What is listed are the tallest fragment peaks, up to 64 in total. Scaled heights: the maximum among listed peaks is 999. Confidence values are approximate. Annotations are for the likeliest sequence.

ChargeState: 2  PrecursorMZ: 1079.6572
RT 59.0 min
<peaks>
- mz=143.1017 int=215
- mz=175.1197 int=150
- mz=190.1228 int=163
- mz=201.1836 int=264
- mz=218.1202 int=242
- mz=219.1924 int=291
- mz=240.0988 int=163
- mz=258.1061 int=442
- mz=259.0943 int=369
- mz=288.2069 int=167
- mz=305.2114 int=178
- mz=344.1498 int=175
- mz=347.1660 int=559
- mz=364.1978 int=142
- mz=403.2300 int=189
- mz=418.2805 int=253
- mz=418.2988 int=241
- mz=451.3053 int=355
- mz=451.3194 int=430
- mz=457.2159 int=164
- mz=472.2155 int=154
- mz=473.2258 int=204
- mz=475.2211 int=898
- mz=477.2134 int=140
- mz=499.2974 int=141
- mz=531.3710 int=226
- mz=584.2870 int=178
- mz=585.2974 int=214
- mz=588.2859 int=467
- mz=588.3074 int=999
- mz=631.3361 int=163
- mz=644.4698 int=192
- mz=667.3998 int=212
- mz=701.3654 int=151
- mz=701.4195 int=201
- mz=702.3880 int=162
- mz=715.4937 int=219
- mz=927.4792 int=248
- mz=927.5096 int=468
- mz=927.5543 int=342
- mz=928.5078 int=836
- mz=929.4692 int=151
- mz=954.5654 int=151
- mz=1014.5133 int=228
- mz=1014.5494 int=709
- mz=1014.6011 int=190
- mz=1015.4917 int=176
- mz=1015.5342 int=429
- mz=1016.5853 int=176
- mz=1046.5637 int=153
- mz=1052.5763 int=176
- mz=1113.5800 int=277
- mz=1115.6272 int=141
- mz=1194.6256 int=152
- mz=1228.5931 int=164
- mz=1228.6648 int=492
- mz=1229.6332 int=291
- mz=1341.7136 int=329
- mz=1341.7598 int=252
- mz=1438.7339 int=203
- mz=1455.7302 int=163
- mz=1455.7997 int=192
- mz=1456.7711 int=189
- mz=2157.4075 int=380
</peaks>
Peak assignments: y1 at 175.1197, y2 at 288.2069, y3 at 403.2300, y5 at 631.3361, y8 at 954.5654, b1 at 418.2988, b2 at 531.3710, b3 at 644.4698, b4 at 715.4937, tag ion at 305.2114
Candidates, best first:
  [+304.2054]-LLLATLSSTPIIIDDIR [fairly confident, 90%]
Modified residues: an iTRAQ 8-plex tag on the N-terminus | Calculated monoisotopic mass: 2157.2927 Da | Precursor mass error: +3.3 ppm | Bond coverage: 9 of 16 | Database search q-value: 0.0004 | Neutral mass: 2157.300 Da | Order taken from the database: T5-T9, P10-I12, I13-D14

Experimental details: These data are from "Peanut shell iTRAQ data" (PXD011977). Derived from Arachis hypogaea. Recorded for this sample: run type: fraction series; material: shell; extract: high-pH reversed-phase peptide fraction; itraq channels: mixed treatment conditions. Digestion of the proteins employed trypsin. Spectrometer: TripleTOF 5600.